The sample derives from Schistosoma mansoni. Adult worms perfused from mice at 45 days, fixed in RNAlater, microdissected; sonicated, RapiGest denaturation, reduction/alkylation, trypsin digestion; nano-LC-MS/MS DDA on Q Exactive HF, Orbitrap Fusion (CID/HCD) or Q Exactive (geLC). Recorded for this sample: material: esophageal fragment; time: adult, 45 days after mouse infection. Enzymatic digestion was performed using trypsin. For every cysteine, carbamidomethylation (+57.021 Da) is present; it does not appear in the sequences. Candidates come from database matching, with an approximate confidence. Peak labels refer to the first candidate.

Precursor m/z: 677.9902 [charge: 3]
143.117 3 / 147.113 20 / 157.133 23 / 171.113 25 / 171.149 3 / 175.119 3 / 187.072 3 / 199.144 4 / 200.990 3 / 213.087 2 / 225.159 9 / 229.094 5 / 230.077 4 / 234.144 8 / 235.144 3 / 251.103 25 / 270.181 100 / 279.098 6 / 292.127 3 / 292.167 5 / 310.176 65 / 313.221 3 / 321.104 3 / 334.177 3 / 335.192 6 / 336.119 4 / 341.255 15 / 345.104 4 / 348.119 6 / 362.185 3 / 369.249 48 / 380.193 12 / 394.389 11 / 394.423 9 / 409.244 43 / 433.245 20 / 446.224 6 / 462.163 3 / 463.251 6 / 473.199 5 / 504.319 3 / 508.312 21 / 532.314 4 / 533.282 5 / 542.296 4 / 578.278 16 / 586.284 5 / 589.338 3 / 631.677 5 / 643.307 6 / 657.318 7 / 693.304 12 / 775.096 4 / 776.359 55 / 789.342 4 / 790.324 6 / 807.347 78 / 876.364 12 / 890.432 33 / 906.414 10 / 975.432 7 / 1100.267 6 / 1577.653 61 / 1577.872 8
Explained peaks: {"y(1)": 147.113, "y(2)": 234.144, "y(3)": 335.192, "y(4)": 463.251, "y(5)": 578.278, "y(6)": 693.304, "y(7)": 807.347, "y(8)": 906.414, "b(3)": 313.221, "b(5)": 542.296, "b(6)": 657.318, "y(4)-17": 446.224, "y(7)-18": 789.342, "y(7)-17": 790.324, "b(15)-18^2": 776.359, "a(2)": 157.133, "internal NDD": 345.104, "internal KNDD": 473.199}
Leading candidate: AIKNDDLGANNVNDDQTSK [99%]
PTMs: none
Chemical formula: C81H134N26O35
Calculated mass: 2030.9505 Da
Precursor error: -0.8 ppm
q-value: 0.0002
Stretches of unproven order: A1-K3, N4-D5, L7-N11